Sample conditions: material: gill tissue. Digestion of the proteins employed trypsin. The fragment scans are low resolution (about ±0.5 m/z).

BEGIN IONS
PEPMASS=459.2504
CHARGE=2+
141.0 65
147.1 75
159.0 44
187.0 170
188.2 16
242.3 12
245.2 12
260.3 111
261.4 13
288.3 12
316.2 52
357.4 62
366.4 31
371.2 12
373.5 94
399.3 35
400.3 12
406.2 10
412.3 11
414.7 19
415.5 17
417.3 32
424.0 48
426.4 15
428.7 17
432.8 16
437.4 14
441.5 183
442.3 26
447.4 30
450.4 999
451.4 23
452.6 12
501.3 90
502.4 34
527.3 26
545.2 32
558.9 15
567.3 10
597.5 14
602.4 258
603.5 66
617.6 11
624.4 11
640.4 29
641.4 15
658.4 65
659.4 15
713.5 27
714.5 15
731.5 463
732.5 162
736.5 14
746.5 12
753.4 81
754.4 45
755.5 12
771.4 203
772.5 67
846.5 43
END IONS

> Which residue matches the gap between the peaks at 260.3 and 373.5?
The match is leucine or isoleucine (L/I): gap 113.2, residue mass 113.1.

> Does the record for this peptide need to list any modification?
Modifications to report: none.

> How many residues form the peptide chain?
Residues: 8.

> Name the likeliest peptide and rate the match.
ADETQILK - confident, 99%

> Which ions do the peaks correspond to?
| m/z | ion |
|---|---|
| 450.4 | precursor-H2O++ |
| 731.5 | y6 |
| 602.4 | y5 |
| 771.4 | b7 |
| 187.0 | b2 |
| 732.5 | y6 13C |
| 260.3 | y2 |
| 373.5 | y3 |
| 501.3 | y4 |
| 753.4 | b7-H2O |
| 147.1 | y1 |
| 772.5 | b7 13C |
| 603.5 | y5 13C |
| 658.4 | b6 |
| 316.2 | b3 |
| 424.0 | y7++ |
| 846.5 | y7 |
| 399.3 | b4-H2O |
| 502.4 | y4 13C |
| 417.3 | b4 |
| 545.2 | b5 |
| 366.4 | y6++ |
| 640.4 | b6-H2O |
| 713.5 | y6-H2O |
| 527.3 | b5-H2O |
| 659.4 | b6 13C |
| 400.3 | b4-H2O 13C |

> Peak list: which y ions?
y1, y2, y3, y4, y5, y6 and y7.

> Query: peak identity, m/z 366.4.
Ion y6++ is the peak at m/z 366.4: the last 6 residues (ETQILK), charge 2+.

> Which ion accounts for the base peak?
The ion at m/z 450.4 is precursor-H2O++, corresponding to the whole peptide after loss of water.

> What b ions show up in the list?
b2, b3, b4, b5, b6 and b7.